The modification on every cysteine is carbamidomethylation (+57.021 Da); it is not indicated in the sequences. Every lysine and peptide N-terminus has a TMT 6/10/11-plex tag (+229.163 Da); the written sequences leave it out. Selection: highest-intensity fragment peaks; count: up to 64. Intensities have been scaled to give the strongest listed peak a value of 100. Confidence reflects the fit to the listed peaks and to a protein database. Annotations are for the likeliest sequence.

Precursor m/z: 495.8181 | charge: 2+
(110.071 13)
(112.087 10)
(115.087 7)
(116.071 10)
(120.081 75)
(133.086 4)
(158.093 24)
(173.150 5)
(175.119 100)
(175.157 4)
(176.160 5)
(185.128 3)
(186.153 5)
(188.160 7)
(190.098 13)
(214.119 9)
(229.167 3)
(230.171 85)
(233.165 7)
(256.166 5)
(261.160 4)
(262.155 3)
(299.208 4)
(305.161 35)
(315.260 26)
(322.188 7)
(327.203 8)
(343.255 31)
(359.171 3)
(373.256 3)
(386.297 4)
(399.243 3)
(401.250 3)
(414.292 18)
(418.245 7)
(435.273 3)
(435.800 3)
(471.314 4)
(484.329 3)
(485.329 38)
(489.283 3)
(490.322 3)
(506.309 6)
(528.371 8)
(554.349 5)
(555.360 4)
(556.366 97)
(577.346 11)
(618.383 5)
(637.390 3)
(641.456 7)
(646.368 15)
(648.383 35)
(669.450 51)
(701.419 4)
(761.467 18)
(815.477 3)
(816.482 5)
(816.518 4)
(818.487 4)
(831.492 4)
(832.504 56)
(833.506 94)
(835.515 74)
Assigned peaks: y1+ +R at 175.119 | y2+ +F at 322.188 | y3+ +L at 435.273 | y4+ +A at 506.309 | y5+ +A at 577.346 | y6+ +A at 648.383 | b1+ +L at 343.255 | b2+ +A at 414.292 | b3+ +A at 485.329 | b4+ +A at 556.366 | b5+ +L at 669.450 | b6+ +F at 816.518 | y1-NH3+ at 158.093 | y2-NH3+ at 305.161 | y3-NH3+ at 418.245 | y4-NH3+ at 489.283 | a1+ at 315.260 | a2+ at 386.297 | a4+ at 528.371 | a5+ at 641.456 | internal-AL at 185.128 | internal-AAA at 214.119 | internal-LF-CO at 233.165 | internal-AAL at 256.166 | internal-LF at 261.160 | internal-AAAL at 327.203 | imm. R-NH3 at 112.087 | imm. F at 120.081 | cleaved tag at 230.171
ID: LAAALFR
Assignment confidence: 0.99
Modified residues: only the fixed ones
Calculated mass: 989.6225 Da
Mass error: -0.9 ppm
Matched intensity: 64%
Protein match: EcsC family protein (Synpcc7942_1676, Q31ML3)
Residues: 92-98
Organism: Synechococcus elongatus
Neutral mass: 989.622 Da

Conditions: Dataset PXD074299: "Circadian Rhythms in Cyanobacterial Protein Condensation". Material from Synechococcus elongatus PCC 7942 = FACHB-805 was analysed. Sample conditions: strain: PCC 7942; time: dusk; extract: soluble supernatant fraction. Proteolysis was carried out with trypsin. Spectra from Orbitrap Fusion Lumos, fragmentation method HCD.